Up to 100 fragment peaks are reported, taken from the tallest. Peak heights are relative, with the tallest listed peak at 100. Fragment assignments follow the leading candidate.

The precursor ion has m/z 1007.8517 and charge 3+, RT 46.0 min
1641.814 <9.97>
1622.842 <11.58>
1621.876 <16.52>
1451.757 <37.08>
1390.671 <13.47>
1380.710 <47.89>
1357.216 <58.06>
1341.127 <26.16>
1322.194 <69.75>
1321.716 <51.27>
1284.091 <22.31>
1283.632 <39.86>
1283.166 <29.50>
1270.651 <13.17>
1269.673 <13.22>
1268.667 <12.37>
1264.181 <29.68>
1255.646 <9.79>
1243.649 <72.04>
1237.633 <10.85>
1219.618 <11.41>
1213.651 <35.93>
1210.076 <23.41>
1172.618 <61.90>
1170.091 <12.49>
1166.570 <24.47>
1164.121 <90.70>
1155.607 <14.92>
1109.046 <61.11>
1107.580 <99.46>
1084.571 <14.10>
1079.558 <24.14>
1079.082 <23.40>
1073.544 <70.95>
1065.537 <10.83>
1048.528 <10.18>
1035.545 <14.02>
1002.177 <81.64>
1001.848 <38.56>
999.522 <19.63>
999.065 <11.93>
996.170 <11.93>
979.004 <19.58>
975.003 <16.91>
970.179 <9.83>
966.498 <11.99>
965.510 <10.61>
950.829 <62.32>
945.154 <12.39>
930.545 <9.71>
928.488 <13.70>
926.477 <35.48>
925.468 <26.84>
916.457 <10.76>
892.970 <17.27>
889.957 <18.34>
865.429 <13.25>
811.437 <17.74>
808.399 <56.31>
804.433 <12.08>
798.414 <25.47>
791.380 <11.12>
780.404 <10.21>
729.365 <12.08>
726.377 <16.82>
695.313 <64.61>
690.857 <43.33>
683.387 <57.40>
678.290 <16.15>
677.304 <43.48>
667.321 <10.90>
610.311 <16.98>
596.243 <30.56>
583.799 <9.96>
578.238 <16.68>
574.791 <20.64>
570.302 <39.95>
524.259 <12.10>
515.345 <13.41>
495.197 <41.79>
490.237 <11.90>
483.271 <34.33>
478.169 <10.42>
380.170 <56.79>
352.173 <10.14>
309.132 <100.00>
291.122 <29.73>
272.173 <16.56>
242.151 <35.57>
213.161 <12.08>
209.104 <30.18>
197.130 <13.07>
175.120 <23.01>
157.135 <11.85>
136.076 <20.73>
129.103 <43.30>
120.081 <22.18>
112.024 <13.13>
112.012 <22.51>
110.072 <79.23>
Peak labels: {"110.072": "H immonium", "120.081": "F immonium", "136.076": "Y immonium", "175.120": "y1", "209.104": "HA internal", "213.161": "VI internal", "242.151": "GIA internal", "272.173": "y2", "291.122": "b3-18", "309.132": "b3", "352.173": "a4", "380.170": "b4", "478.169": "b5-17", "483.271": "y4", "495.197": "b5", "524.259": "b11-18(2+)", "570.302": "y5", "574.791": "b12-18(2+)", "578.238": "b6-18", "583.799": "b12(2+)", "596.243": "b6", "610.311": "b13-18(2+)", "667.321": "a7", "677.304": "b7-18", "678.290": "b7-17", "683.387": "y6", "690.857": "y12(2+)", "695.313": "b7", "726.377": "y13(2+)", "729.365": "b15(2+)", "780.404": "y7-18", "791.380": "b8-17", "798.414": "y7", "808.399": "b8", "811.437": "y15(2+)", "865.429": "b9", "889.957": "b18(2+)", "892.970": "y16(2+)", "916.457": "b19-18(2+)", "925.468": "b19(2+)", "926.477": "y8", "928.488": "y17(2+)", "950.829": "y27(3+)", "966.498": "b20-17(2+)", "975.003": "b20(2+)", "979.004": "y18(2+)", "1001.848": "prec-18(3+)", "1002.177": "prec-17(3+)", "1035.545": "y19(2+)", "1048.528": "b21(2+)", "1065.537": "b11", "1073.544": "y9", "1079.082": "y20(2+)", "1107.580": "y21(2+)", "1155.607": "y22-17(2+)", "1164.121": "y22(2+)", "1166.570": "b12", "1170.091": "b23(2+)", "1172.618": "y10", "1213.651": "y23(2+)", "1219.618": "b13-18", "1237.633": "b13", "1243.649": "y11", "1255.646": "y24-17(2+)", "1264.181": "y24(2+)", "1357.216": "y26(2+)", "1380.710": "y12", "1451.757": "y13", "1621.876": "y15", "1641.814": "b17"}
Proposed peptide: NGHADTVIGSLTAYGIAHAVFQDISPNPR
Conf.: almost certain, 99%
Modified residues: none; Formula: C133H205N39O42; Calculated mass: 3020.5104 Da; Share of listed intensity explained: 77%; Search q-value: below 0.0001; Source protein: Alcohol dehydrogenase, iron-containing (DVU_2545, Q728Q8); Species: Nitratidesulfovibrio vulgaris

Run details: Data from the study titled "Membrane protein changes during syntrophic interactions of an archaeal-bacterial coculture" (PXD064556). Species in the dataset: Nitratidesulfovibrio vulgaris str. Hildenborough and Methanococcus maripaludis S2. The sample: material: whole cells; medium: CCMA medium, anaerobic, 37 °C; time: stationary phase. Enzyme used for proteolysis: trypsin. Fragmentation was carried out by HCD, with Orbitrap Exploris 480 as the instrument.